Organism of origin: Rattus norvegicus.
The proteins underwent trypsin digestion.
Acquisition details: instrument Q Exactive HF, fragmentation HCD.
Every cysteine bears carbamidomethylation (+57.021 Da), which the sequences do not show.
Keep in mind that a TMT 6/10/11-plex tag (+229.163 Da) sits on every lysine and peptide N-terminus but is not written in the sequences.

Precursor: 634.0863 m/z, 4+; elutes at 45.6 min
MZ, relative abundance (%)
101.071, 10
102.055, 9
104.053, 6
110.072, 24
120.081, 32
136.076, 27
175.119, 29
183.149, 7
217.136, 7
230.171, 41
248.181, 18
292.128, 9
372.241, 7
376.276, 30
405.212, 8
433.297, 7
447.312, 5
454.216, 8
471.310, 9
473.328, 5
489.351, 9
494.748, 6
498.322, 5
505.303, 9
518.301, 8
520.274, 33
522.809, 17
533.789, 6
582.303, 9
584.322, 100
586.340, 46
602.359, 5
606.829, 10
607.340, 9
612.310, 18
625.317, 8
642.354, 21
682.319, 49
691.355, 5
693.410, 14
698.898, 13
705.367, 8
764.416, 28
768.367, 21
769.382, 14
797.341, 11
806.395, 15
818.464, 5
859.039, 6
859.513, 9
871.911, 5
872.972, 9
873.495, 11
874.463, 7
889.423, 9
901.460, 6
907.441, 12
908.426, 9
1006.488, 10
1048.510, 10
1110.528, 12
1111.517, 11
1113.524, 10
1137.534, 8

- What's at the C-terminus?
  R, that is, arginine.

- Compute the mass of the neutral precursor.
  M = (m/z − 1.00728) × 4 = 2532.316 Da.

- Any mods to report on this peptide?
  No, none.

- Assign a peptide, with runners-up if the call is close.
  {"FQGEDTVMIASKPYAFDR": "99%"}

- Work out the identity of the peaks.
  m/z 101.071: Imm-Q
m/z 102.055: Imm-E
m/z 104.053: Imm-M
m/z 120.081: Imm-F
m/z 136.076: Imm-Y
m/z 175.119: y1
m/z 230.171: tag ion
m/z 505.303: b2
m/z 606.829: y8^2
m/z 642.354: y9^2
m/z 691.355: b4
m/z 698.898: y10^2
m/z 764.416: y11^2
m/z 768.367: y6
m/z 806.395: b5
m/z 874.463: b12-H2O^2
m/z 889.423: b6-H2O
m/z 907.441: b6
m/z 1006.488: b7
m/z 1137.534: b8